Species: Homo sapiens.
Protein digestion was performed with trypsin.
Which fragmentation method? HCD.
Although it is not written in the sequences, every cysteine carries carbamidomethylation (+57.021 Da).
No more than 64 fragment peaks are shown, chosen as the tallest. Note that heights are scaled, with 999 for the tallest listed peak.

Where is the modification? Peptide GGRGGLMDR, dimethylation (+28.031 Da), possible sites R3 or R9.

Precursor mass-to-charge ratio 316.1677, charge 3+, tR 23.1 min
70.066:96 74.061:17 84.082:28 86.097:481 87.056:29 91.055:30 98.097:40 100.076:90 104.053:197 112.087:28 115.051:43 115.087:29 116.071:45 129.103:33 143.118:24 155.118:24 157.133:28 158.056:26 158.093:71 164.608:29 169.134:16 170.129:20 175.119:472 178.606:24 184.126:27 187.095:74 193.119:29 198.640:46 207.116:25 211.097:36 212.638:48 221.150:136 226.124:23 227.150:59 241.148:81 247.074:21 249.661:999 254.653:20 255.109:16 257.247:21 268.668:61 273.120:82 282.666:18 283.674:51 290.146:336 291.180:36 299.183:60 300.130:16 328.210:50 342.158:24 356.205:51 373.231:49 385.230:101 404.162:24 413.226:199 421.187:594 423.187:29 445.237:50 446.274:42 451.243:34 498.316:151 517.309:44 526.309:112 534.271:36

R3 fits y1 at 175.119, y2 at 290.146 and y3 at 421.187; the alternative, R9, fails to. GGR(+28.03)GGLMDR, modified at R3.

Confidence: high
Peak assignments: {"86.097": "Imm-L/I", "87.056": "a2", "104.053": "Imm-M", "112.087": "Imm-R-NH3", "115.051": "b2", "158.093": "y1-NH3", "175.119": "y1", "178.606": "b4^2", "207.116": "b5^2", "211.097": "y3^2", "247.074": "MD internal", "254.653": "b6-H2O^2", "273.120": "y2-NH3", "290.146": "y2", "299.183": "b3", "328.210": "a4", "356.205": "b4", "385.230": "a5", "404.162": "y3-NH3", "413.226": "b5", "421.187": "y3", "445.237": "y8^2", "498.316": "a6", "526.309": "b6", "534.271": "y4"}